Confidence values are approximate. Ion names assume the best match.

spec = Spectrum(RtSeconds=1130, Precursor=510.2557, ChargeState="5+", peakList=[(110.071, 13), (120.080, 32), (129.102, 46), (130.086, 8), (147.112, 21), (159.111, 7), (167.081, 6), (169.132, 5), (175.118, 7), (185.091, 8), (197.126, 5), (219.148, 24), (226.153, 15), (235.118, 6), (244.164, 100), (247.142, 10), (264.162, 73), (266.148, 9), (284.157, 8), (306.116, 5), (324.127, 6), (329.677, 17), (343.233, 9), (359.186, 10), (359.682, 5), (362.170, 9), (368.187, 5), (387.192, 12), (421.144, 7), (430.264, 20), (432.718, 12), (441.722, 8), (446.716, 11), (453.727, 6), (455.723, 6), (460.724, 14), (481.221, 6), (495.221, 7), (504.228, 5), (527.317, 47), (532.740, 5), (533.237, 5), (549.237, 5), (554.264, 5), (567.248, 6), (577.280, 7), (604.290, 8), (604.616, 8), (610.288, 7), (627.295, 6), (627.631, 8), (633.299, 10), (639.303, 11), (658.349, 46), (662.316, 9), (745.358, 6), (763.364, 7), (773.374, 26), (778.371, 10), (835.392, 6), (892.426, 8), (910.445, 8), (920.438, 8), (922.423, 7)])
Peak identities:
m/z 147.112: y1 +K
m/z 244.164: y2 +P
m/z 343.233: y3 +V
m/z 430.264: y4 +S
m/z 527.317: y5 +P
m/z 264.162: y5++
m/z 324.127: b3 +EGH
m/z 567.248: b5 +DK
m/z 763.364: b7 +PV
m/z 910.445: b8 +F
m/z 455.723: b8++
m/z 129.102: y1-H2O
m/z 130.086: y1-NH3
m/z 226.153: y2-H2O
m/z 306.116: b3-H2O
m/z 421.144: b4-H2O
m/z 549.237: b5-H2O
m/z 745.358: b7-H2O
m/z 892.426: b8-H2O
m/z 446.716: b8-H2O++
m/z 504.228: b9-NH3++
m/z 532.740: b10-NH3++
m/z 167.081: int SP-H2O
m/z 169.132: int PV-CO
m/z 185.091: int SP
m/z 197.126: int PV
m/z 219.148: int VF-CO
m/z 235.118: int PH
m/z 247.142: int VF
m/z 266.148: int PSV-H2O
m/z 284.157: int PSV
m/z 110.071: Imm-H
m/z 120.080: Imm-F
m/z 533.237: b10-NH3++ isotope
Best candidate: EGHDKPVFNGAGKPHSSTSSPSVPK
Reliability: fairly high
Elemental formula: C110H171N33O37
Calculated monoisotopic mass: 2546.2514 Da
Precursor error: -3.6 ppm
Matched intensity: 64%
Cleavages seen: 9 of 24
From protein: Protein SPT2 homolog (SPTY2D1, Q68D10)
Protein's organism: Homo sapiens
Measured neutral mass: 2546.242 Da
Stretches of unproven order: E1-H3, D4-K5, P6-V7, N9-S20

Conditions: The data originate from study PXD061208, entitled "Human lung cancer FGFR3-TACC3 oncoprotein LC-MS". Organism: Homo sapiens. RIPA lysis, anti-FLAG M2 bead immunoprecipitation, FASP trypsin digestion; nanoLC (C18, 60 min gradient) on Orbitrap Exploris 480 with FAIMS (-40/-60 V), DDA HCD, label-free. The sample: strain: A549; material: cell lysate immunoprecipitate; extract: anti-FLAG immunoprecipitation. Digestion of the proteins employed trypsin. Fragmentation: HCD; instrument: Orbitrap Exploris 480.